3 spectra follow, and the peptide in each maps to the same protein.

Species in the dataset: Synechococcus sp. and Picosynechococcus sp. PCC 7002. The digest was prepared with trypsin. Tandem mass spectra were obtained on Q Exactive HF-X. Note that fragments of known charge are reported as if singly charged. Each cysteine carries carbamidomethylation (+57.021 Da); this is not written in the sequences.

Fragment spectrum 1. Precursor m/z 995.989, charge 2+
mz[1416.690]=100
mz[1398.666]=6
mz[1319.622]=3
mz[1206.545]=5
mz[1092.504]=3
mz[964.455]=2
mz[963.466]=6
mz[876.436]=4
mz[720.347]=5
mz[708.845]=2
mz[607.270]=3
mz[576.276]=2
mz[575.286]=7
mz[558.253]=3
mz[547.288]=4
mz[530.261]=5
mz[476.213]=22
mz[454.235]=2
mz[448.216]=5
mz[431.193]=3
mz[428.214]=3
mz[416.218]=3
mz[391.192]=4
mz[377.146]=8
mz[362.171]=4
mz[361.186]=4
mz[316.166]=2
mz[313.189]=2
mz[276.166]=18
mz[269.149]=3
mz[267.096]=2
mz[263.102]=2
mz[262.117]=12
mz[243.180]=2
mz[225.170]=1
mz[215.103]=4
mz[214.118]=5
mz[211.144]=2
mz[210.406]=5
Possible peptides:
* VDFNVPLNESGVITDDTR - 0.99
Fragment assignments:
211.144 → int PL
214.118 → int NV
215.103 → b2
262.117 → int FN
263.102 → int DF
276.166 → y2
361.186 → int FNV
362.171 → b3
377.146 → int DFN
391.192 → y3
448.216 → a4
476.213 → b4
547.288 → a5
558.253 → b5-NH3
575.286 → b5
607.270 → y5
708.845 → y13++
720.347 → y6
876.436 → y8
963.466 → y9
1092.504 → y10
1206.545 → y11
1319.622 → y12
1398.666 → y13-H2O
1416.690 → y13

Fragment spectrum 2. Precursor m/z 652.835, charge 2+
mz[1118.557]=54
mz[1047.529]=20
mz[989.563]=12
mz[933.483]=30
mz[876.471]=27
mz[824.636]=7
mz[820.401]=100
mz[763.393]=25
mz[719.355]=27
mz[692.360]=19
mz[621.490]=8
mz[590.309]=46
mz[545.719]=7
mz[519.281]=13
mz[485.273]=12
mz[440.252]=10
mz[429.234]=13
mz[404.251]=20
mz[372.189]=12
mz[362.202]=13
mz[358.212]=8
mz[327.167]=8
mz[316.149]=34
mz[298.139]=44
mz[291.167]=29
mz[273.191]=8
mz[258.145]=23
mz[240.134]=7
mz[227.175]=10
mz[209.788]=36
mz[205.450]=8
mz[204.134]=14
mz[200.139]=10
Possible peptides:
* SVANLTEADLSGK - 0.99
Fragment assignments:
204.134 → y2
240.134 → b3-H2O
258.145 → b3
291.167 → y3
298.139 → int DLS-H2O
316.149 → int DLS
372.189 → b4
404.251 → y4
485.273 → b5
519.281 → y5
590.309 → y6
719.355 → y7
820.401 → y8
933.483 → y9
1047.529 → y10
1118.557 → y11

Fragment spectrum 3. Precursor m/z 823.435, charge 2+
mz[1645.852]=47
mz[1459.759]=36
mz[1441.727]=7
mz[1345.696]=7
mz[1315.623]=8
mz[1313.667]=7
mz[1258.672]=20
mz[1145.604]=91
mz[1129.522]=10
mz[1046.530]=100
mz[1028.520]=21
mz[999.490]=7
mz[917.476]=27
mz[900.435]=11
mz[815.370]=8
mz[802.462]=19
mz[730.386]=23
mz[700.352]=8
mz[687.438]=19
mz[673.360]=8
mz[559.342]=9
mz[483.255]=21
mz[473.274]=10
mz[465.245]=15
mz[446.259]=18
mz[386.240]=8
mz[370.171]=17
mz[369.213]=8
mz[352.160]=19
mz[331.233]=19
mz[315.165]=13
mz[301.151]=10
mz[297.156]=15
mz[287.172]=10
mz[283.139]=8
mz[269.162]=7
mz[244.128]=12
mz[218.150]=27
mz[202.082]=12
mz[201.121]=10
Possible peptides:
* SVGGSLVEDDKIDLAK - 0.99
Fragment assignments:
201.121 → y2-NH3
202.082 → int GGS
218.150 → y2
244.128 → b3
283.139 → b4-H2O
301.151 → b4
315.165 → int GGSL
331.233 → y3
370.171 → b5-H2O
446.259 → y4
483.255 → b6-H2O
559.342 → y5
673.360 → y12++
687.438 → y6
730.386 → y14++
802.462 → y7
917.476 → y8
1028.520 → y9-H2O
1046.530 → y9
1145.604 → y10
1258.672 → y11
1315.623 → b13
1345.696 → y12
1441.727 → y14-H2O
1459.759 → y14
1645.852 → precursor

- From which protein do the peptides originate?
  Phosphoglycerate kinase (pgk, B1XNQ1, Picosynechococcus sp.).

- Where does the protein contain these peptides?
  SVANLTEADLSGK (5-17), VDFNVPLNESGVITDDTR (23-40), SVGGSLVEDDKIDLAK (237-252).

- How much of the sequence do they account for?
  Coverage 12% (47/398 residues).